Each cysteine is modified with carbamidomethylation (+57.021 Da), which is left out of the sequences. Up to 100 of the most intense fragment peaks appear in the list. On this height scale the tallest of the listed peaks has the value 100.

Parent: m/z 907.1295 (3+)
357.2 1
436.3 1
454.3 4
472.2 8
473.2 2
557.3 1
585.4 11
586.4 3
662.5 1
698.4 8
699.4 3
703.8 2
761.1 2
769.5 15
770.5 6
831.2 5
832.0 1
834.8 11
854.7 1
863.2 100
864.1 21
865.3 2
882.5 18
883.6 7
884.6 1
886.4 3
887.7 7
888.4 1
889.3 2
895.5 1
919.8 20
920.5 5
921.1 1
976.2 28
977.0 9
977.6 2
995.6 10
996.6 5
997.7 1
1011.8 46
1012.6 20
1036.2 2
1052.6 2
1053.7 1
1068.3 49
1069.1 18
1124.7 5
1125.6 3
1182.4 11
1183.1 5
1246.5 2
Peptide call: [+27.9949]-SLQDIIAILGM[+15.9949]DELSEEDKLTVSR
Probability correct: 0.40
Lower-ranked matches: anything else 0.60
Observed mass: 2718.367 Da
Peak identities: 834.8 (y14^2), 863.2 (y15^2), 919.8 (y16^2), 976.2 (y17^2), 1011.8 (y18^2), 1068.3 (y19^2), 1124.7 (y20^2), 1182.4 (y21^2), 831.2 (y22^3), 472.2 (b4), 585.4 (b5), 698.4 (b6), 769.5 (b7), 882.5 (b8), 995.6 (b9), 454.3 (b4-H2O), 473.2 (b4 M+1), 586.4 (b5 M+1), 699.4 (b6 M+1), 770.5 (b7 M+1), 883.6 (b8 M+1), 996.6 (b9 M+1)

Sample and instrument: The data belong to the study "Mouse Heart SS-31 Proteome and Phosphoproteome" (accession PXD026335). The sample was prepared from Mus musculus. Sample details: material: heart; extract: phosphopeptide enrichment (Fe-IMAC); method: LTQ Orbitrap Velos, CID ion trap MS/MS. Digestion enzyme: trypsin. Fragmentation used: CID. Fragments were measured at unit resolution, so match them within 0.5 m/z.